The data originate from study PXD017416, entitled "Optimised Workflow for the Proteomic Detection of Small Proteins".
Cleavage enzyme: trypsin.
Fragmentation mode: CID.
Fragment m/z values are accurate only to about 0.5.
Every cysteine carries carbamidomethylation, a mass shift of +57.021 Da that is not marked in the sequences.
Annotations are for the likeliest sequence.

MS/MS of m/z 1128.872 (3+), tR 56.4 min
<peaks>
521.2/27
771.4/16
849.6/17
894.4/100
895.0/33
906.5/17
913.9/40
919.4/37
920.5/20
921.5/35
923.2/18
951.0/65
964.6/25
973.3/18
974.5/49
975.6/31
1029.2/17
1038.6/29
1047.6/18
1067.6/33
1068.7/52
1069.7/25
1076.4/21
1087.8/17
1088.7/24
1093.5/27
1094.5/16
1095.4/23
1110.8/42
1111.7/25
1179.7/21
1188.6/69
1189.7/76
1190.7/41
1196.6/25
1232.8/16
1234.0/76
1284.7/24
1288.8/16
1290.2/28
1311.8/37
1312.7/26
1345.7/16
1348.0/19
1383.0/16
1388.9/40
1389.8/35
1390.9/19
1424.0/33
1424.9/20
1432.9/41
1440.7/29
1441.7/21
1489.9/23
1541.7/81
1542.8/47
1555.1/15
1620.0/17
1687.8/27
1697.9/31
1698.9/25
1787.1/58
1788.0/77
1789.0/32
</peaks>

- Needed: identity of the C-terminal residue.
  Lysine, i.e. K.

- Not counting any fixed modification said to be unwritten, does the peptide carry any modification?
  No, none.

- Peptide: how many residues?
  Residue count: 30.

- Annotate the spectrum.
  521.2: y(4); 771.4: y(13)++; 849.6: y(15)++; 919.4: b(8); 920.5: b(8) isotope; 921.5: y(8); 973.3: b(18)++; 1068.7: y(9); 1069.7: y(9) isotope; 1095.4: b(20)++; 1179.7: y(10)-NH3; 1196.6: y(10); 1232.8: b(22)++; 1234.0: y(22)++; 1290.2: b(23)++; 1311.8: y(11); 1312.7: y(11) isotope; 1345.7: b(12); 1348.0: b(24)++; 1383.0: b(25)++; 1424.0: b(26)-H2O++; 1432.9: b(26)++; 1440.7: y(12); 1441.7: y(12) isotope; 1489.9: b(27)++; 1541.7: y(13); 1542.8: y(13) isotope; 1620.0: b(29)++ or y(29)-H2O++; 1687.8: b(15); 1697.9: y(15); 1698.9: y(15) isotope

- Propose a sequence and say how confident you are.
  KEIFEGNTPLSENDIGVTEDQFDDAVNFLK (very strong)

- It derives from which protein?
  Uncharacterized protein YjcQ (yjcQ, O31639), residues 12 to 41.

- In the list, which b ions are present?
  b8, b12, b15, b18, b20, b22, b23, b24, b25, b26 and b27.

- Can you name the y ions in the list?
  y4, y8, y9, y10, y11, y12, y13, y15 and y22.